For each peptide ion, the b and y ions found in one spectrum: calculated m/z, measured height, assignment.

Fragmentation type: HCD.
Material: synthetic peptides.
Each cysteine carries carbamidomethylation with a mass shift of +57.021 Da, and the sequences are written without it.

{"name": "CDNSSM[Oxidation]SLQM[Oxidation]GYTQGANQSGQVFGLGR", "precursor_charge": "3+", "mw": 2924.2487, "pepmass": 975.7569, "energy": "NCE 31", "peakList": [[1290.655,3062,"y(13)"],[1233.633,632,"y(12)"],[1181.549,377,"y(22)++"],[1162.596,3110,"y(11)"],[1048.553,994,"y(10)"],[920.495,4084,"y(9)"],[870.427,645,"y(17)++"],[833.463,3486,"y(8)"],[776.441,1223,"y(7)"],[760.384,604,"y(15)++"],[709.860,365,"y(14)++"],[648.383,2224,"y(6)"],[549.314,7075,"y(5)"],[460.751,168,"y(9)++"],[402.246,10000,"y(4)"],[345.224,216,"y(3)"],[232.140,7451,"y(2)"],[175.119,9771,"y(1)"]]}

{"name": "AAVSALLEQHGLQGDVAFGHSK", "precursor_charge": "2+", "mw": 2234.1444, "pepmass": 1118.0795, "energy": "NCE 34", "peakList": [[1722.856,2413,"y(16)"],[1660.865,1377,"b(17)"],[1609.772,3130,"y(15)"],[1589.828,1262,"b(16)"],[1490.760,2632,"b(15)"],[1480.729,1986,"y(14)"],[1352.671,10000,"y(13)"],[1318.711,1670,"b(13)"],[1215.612,9336,"y(12)"],[1190.653,2267,"b(12)"],[1158.590,2520,"y(11)"],[1077.569,2546,"b(11)"],[1045.506,1652,"y(10)"],[1020.547,1779,"b(10)"],[953.992,1151,"y(18)++"],[917.448,4138,"y(9)"],[861.932,1517,"y(16)++"],[755.430,1490,"b(8)"],[745.399,6055,"y(7)"],[646.331,2739,"y(6)"],[626.387,1649,"b(7)"],[575.294,5210,"y(5)"],[513.303,5352,"b(6)"],[428.225,5869,"y(4)"],[400.219,4038,"b(5)"],[371.204,4424,"y(3)"],[329.182,1218,"b(4)"],[242.150,1753,"b(3)"],[234.145,2095,"y(2)"],[147.113,1201,"y(1)"],[143.081,873,"b(2)"]]}

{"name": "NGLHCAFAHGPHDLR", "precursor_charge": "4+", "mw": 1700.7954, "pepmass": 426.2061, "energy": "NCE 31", "peakList": [[902.459,139,"y(8)"],[709.331,633,"y(12)++"],[694.363,9424,"y(6)"],[640.801,992,"y(11)++"],[637.342,3342,"y(5)"],[582.245,346,"b(5)"],[560.786,425,"y(10)++"],[540.289,1042,"y(4)"],[529.925,5493,"y(14)+++"],[510.918,481,"y(13)+++"],[473.223,3240,"y(12)+++"],[451.733,2097,"y(8)++"],[416.215,4915,"y(7)++"],[403.230,1265,"y(3)"],[350.514,1991,"y(9)+++"],[347.685,5400,"y(6)++"],[319.174,161,"y(5)++"],[301.491,862,"y(8)+++"],[288.203,9316,"y(2)"],[277.812,1375,"y(7)+++"],[232.126,310,"y(6)+++"],[175.119,10000,"y(1)"],[172.072,529,"b(2)"]]}

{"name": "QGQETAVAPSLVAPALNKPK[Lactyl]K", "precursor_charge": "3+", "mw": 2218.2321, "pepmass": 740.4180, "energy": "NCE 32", "peakList": [[1505.905,362,"y(14)"],[1434.868,1354,"y(13)"],[1349.706,113,"b(14)"],[1337.815,469,"y(12)"],[1252.653,110,"b(13)"],[1250.783,441,"y(11)"],[1137.699,1932,"y(10)"],[1082.548,217,"b(11)"],[1046.094,156,"y(20)++"],[1038.631,3955,"y(9)"],[969.464,1179,"b(10)"],[967.594,10000,"y(8)"],[889.033,124,"y(17)++"],[882.432,229,"b(9)"],[870.541,580,"y(7)"],[838.509,1245,"y(16)++"],[802.990,696,"y(15)++"],[799.504,723,"y(6)"],[785.379,1809,"b(8)"],[753.456,1176,"y(14)++"],[717.938,2932,"y(13)++"],[714.342,1458,"b(7)"],[686.420,800,"y(5)"],[615.273,677,"b(6)"],[572.377,405,"y(4)"],[569.353,96,"y(10)++"],[519.819,870,"y(9)++"],[484.300,3555,"y(8)++"],[444.282,2666,"y(3)"],[443.188,427,"b(4)"],[435.774,318,"y(7)++"],[400.255,57,"y(6)++"],[347.229,54,"y(2)"],[314.146,1794,"b(3)"],[186.087,859,"b(2)"],[147.113,1072,"y(1)"]]}

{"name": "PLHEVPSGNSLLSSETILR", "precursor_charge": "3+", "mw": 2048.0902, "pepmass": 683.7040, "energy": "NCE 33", "peakList": [[1376.738,87,"y(13)"],[1289.706,74,"y(12)"],[1244.663,100,"b(12)"],[1131.579,1097,"b(11)"],[1118.642,387,"y(10)"],[1031.609,958,"y(9)"],[1018.495,1891,"b(10)"],[931.463,684,"b(9)"],[918.525,7173,"y(8)"],[817.420,920,"b(8)"],[805.441,10000,"y(7)"],[760.399,305,"b(7)"],[737.399,72,"y(14)++"],[718.409,3015,"y(6)"],[709.867,51,"b(14)++"],[673.367,154,"b(6)"],[666.351,70,"b(13)++"],[631.377,1080,"y(5)"],[622.835,76,"b(12)++"],[576.314,4099,"b(5)"],[566.293,283,"b(11)++"],[509.751,1992,"b(10)++"],[502.335,1542,"y(4)"],[477.246,1666,"b(4)"],[466.235,954,"b(9)++"],[409.214,86,"b(8)++"],[401.287,390,"y(3)"],[380.703,108,"b(7)++"],[348.203,419,"b(3)"],[337.187,135,"b(6)++"],[288.203,499,"y(2)"],[211.144,156,"b(2)"],[175.119,1203,"y(1)"]]}

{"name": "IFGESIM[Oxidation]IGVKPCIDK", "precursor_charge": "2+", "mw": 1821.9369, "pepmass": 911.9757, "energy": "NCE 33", "peakList": [[916.492,3782,"y(8)"],[794.375,2751,"b(7)"],[534.256,2534,"b(5)"],[447.224,4333,"b(4)"],[375.224,3857,"y(3)"],[318.181,8228,"b(3)"],[262.140,6377,"y(2)"],[261.160,10000,"b(2)"],[147.113,5361,"y(1)"]]}

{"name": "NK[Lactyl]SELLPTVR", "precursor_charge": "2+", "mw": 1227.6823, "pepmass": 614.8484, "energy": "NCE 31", "peakList": [[1114.647,71,"y(9)"],[1054.578,88,"b(9)"],[955.509,9,"b(8)"],[914.531,10000,"y(8)"],[827.499,2390,"y(7)"],[757.409,270,"b(6)"],[698.456,2710,"y(6)"],[644.325,383,"b(5)"],[585.372,2939,"y(5)"],[557.827,304,"y(9)++"],[531.241,406,"b(4)"],[472.288,5806,"y(4)"],[414.253,121,"y(7)++"],[402.198,541,"b(3)"],[379.208,69,"b(6)++"],[375.235,335,"y(3)"],[315.166,6489,"b(2)"],[274.187,481,"y(2)"],[175.119,2203,"y(1)"]]}

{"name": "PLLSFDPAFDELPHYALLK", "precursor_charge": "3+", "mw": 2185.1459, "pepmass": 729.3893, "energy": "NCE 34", "peakList": [[1513.805,2156,"y(13)"],[1416.752,933,"y(12)"],[1345.715,2395,"y(11)"],[1232.583,392,"b(11)"],[1198.647,3203,"y(10)"],[1103.541,1119,"b(10)"],[1083.620,1497,"y(9)"],[988.514,1487,"b(9)"],[954.577,1609,"y(8)"],[907.443,519,"b(16)++"],[841.493,9600,"y(7)"],[814.920,356,"y(14)++"],[757.406,2595,"y(13)++"],[744.440,1362,"y(6)"],[708.880,412,"y(12)++"],[673.361,4832,"y(11)++"],[673.356,4832,"b(6)"],[607.381,2163,"y(5)"],[558.329,455,"b(5)"],[444.318,1571,"y(4)"],[421.250,1741,"y(7)++"],[411.260,1186,"b(4)"],[373.281,822,"y(3)"],[372.724,1040,"y(6)++"],[324.228,2115,"b(3)"],[260.197,1298,"y(2)"],[211.144,10000,"b(2)"],[187.144,288,"y(3)++"],[147.113,2385,"y(1)"]]}

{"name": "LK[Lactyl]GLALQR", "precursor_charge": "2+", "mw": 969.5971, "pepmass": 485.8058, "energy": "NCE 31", "peakList": [[857.520,1868,"y(7)"],[668.434,40,"b(6)"],[657.404,10000,"y(6)"],[600.383,910,"y(5)"],[555.350,238,"b(5)"],[487.299,1312,"y(4)"],[484.313,99,"b(4)"],[429.264,1360,"y(7)++"],[416.262,688,"y(3)"],[398.750,14,"b(7)++"],[371.229,1278,"b(3)"],[314.207,1647,"b(2)"],[303.178,388,"y(2)"],[175.119,1362,"y(1)"]]}

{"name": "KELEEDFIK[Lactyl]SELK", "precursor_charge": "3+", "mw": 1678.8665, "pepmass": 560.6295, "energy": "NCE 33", "peakList": [[1051.567,142,"y(8)"],[1004.494,1082,"b(8)"],[936.540,421,"y(7)"],[891.409,3550,"b(7)"],[789.472,2979,"y(6)"],[744.341,4958,"b(6)"],[676.388,10000,"y(5)"],[629.314,930,"b(5)"],[500.271,817,"b(4)"],[476.271,3918,"y(4)"],[395.239,926,"y(6)++"],[389.239,625,"y(3)"],[371.229,1398,"b(3)"],[338.697,744,"y(5)++"],[260.197,1924,"y(2)"],[258.145,521,"b(2)"],[147.113,1580,"y(1)"]]}